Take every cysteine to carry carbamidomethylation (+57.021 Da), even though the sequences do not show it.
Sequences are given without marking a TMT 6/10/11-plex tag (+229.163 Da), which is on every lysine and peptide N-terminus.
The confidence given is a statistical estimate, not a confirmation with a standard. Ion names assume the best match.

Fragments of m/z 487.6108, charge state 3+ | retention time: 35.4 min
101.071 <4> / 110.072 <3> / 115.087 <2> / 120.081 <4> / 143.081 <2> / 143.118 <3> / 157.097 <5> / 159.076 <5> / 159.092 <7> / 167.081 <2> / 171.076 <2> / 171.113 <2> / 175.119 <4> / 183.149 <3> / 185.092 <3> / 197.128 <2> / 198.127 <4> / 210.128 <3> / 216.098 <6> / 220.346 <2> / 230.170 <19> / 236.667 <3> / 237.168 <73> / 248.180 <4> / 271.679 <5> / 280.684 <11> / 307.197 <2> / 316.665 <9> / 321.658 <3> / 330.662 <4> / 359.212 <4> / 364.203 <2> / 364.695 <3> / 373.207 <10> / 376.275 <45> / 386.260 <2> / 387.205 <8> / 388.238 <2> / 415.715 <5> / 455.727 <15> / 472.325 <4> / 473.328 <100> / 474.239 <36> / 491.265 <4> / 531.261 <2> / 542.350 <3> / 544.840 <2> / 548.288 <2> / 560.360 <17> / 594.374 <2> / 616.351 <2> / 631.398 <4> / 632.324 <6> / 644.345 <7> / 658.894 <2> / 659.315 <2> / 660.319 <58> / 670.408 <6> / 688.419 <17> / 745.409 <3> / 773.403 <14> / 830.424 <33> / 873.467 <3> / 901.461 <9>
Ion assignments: [(143.118, "internal LG-CO"), (157.097, "internal SP-CO"), (159.076, "internal AS"), (159.092, "immonium W"), (167.081, "internal SP-H2O"), (171.113, "internal LG"), (185.092, "internal SP"), (216.098, "internal GAS"), (230.170, "tag ion"), (237.168, "y_2++"), (271.679, "y_3-H2O++"), (280.684, "y_3++"), (307.197, "y_4-H2O++"), (359.212, "b_1"), (376.275, "y_1"), (473.328, "y_2"), (474.239, "b_2"), (542.350, "y_3-H2O"), (560.360, "y_3"), (631.398, "y_4"), (632.324, "a_3"), (660.319, "b_3"), (670.408, "y_5-H2O"), (688.419, "y_5"), (745.409, "a_4"), (773.403, "b_4"), (830.424, "b_5"), (873.467, "a_6"), (901.461, "b_6")]
Best candidate: EDWLGASPK (confidence 99%)
Error: +2.0 ppm | Cleavages seen: 8 of 8 | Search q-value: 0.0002 | Stretches of unproven order: none

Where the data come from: In terms of species, the sample is from Oceanidesulfovibrio marinus. The digesting enzyme was trypsin. These are HCD spectra acquired on Q Exactive Plus.